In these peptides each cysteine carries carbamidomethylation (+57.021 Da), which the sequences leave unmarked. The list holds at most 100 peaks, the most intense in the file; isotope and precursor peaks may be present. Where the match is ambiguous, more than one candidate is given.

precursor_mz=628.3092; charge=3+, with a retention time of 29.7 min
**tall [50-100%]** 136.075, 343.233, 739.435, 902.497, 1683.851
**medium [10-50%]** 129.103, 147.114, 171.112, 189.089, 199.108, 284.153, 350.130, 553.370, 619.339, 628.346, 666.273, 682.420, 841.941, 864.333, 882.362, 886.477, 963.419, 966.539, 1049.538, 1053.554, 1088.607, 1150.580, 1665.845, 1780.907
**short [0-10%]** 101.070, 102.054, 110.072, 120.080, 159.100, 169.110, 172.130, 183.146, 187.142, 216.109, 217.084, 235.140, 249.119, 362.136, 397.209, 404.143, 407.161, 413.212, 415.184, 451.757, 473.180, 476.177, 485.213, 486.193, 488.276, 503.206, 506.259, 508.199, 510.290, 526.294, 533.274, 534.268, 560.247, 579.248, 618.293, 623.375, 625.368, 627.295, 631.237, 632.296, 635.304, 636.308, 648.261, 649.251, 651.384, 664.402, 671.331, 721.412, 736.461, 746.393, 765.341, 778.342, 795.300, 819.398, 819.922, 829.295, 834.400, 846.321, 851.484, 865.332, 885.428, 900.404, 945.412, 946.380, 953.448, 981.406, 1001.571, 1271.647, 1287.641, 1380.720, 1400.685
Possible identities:
#1 SEATNYESVYGEPIPVK (prob. 99%)
Molecular formula: C84H127N19O30
Theoretical neutral mass: 1881.8996 Da
Error: +3.3 ppm
Matched intensity: 49%
Bond coverage: 11 of 16
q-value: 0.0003
Protein's organism: Cucumis melo
Stretches of unproven order: S1-E2, A3-N5, P13-I14, P15-V16
Marked peaks:
- 739.435: y7
- 902.497: y8
- 136.075: imm. Y
- 343.233: y3
- 553.370: y5
- 1088.607: y10
- 666.273: b6
- 864.333: b8-H2O
- 129.103: y1-H2O
- 189.089: a2
- 963.419: b9-H2O
- 147.114: y1
- 682.420: y6
- 882.362: b8
- 217.084: b2
- 503.206: b5
- 102.054: imm. E
- 649.251: b6-NH3
- 1001.571: y9
- 981.406: b9
- 865.332: b8-H2O isotope
- 397.209: GEPI internal
- 648.261: b6-H2O
- 1380.720: y12
- 795.300: b7
- 721.412: y7-H2O
- 451.757: y8²⁺
- 486.193: b5-NH3
- 664.402: y6-H2O

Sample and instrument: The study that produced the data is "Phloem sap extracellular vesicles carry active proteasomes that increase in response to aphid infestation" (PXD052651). Material from Cucumis melo var. momordica was analysed. Recorded for this sample: material: phloem sap extracellular vesicles. Digestion was done with trypsin. Tandem mass spectra were obtained on TripleTOF 5600.